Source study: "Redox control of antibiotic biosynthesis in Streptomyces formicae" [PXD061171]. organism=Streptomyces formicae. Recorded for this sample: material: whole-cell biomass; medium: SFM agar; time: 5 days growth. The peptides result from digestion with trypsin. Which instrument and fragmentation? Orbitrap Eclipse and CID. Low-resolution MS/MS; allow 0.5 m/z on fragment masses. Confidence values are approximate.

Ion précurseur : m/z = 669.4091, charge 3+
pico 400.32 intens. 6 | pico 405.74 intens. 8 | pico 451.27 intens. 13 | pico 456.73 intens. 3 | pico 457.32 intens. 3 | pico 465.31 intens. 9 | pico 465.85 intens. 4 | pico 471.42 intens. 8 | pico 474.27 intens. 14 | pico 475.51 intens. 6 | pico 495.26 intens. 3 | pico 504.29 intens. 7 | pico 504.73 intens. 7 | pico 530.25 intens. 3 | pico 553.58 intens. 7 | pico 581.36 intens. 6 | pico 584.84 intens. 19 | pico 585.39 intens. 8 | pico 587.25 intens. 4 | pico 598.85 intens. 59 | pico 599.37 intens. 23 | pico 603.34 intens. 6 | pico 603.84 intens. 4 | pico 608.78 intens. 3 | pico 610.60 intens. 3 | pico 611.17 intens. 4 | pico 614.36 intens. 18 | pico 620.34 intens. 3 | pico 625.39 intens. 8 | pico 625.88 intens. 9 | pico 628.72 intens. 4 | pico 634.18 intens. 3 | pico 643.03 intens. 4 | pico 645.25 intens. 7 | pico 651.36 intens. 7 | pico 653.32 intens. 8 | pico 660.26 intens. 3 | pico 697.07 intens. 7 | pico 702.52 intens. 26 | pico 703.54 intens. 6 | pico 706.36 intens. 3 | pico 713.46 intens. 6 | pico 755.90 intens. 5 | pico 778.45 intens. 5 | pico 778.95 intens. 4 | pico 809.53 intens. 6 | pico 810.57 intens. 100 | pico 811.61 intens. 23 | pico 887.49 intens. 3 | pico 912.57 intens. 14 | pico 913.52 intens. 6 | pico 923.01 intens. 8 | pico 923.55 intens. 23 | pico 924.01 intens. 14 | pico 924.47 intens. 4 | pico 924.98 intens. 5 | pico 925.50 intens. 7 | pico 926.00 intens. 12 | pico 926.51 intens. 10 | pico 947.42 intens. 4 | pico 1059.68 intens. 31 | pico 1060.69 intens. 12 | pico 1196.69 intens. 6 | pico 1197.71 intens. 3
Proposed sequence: [TMTpro]-ALNVPLFHPVYK[TMTpro] 99%
Formula: C85[13C]14H154N18[15N]4O21; Calculated monoisotopic mass: 2005.2010 Da; Backbone bonds with an ion: 7 of 11; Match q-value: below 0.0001; Species: Streptomyces formicae; Measured neutral mass: 2005.205 Da
Matched peaks:
451.27: y(1)
471.42: b(2)-H2O
474.27: y(5)^2+
585.39: b(3)-H2O
598.85: b(8)^2+
603.34: b(3)
614.36: y(2)
697.07: b(10)^2+
702.52: b(4) or y(9)^2+
713.46: y(3)
778.45: b(11)^2+
810.57: y(4)
811.61: y(4) M+1
912.57: b(6)
913.52: b(6) M+1
1059.68: b(7)
1060.69: b(7) M+1
1196.69: b(8)
1197.71: b(8) M+1